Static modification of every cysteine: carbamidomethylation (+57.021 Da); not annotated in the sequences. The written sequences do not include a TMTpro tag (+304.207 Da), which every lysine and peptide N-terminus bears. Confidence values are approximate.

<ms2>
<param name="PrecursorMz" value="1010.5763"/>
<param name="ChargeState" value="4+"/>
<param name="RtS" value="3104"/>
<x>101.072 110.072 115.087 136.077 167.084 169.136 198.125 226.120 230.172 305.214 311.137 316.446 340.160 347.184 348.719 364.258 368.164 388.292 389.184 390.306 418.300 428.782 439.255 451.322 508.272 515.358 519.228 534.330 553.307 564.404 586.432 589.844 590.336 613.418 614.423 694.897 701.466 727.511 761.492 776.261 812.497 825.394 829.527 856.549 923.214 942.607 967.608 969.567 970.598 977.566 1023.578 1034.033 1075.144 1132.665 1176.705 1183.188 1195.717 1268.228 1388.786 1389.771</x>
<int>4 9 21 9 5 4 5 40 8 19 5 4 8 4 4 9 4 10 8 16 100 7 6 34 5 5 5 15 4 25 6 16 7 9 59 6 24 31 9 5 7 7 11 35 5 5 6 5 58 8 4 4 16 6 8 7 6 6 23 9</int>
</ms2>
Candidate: IPVIENPQYFGITNSQLKPDTFVQHIK (firm, 99%)
Elemental formula: C169[13C]21H299N39[15N]6O50
Theoretical neutral mass: 4038.2764 Da
Share of listed intensity explained: 74%
Bonds covered: 15 of 26
Organism: Mus musculus
Residues the ladder does not order: P7-Q8, Y9-N14, S15-Q16, L17-K18, P19-D20, T21-V23
Peak annotations:
418.300 → b1
614.423 → b3
970.598 → b6
226.120 → int PQ
856.549 → b5
451.322 → y1
727.511 → b4
564.404 → y2
701.466 → y3
1388.786 → y9
305.214 → intact tag
390.306 → a1
1075.144 → y13++
829.527 → y4
761.492 → int SQLK
136.077 → immonium Y
110.072 → immonium H
1176.705 → y7
389.184 → int PQY
340.160 → int NPQ
812.497 → y4-NH3
586.432 → a3
439.255 → int PVIE
967.608 → y11++
694.897 → y9++
1195.717 → b8
198.125 → int PQ-CO
515.358 → b2
368.164 → int YFG
101.072 → immonium Q

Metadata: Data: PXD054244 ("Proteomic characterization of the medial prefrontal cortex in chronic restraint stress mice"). Biological source: Mus musculus. Recorded for this sample: material: medial prefrontal cortex. Protease: trypsin. Instrument used: Orbitrap Fusion Lumos.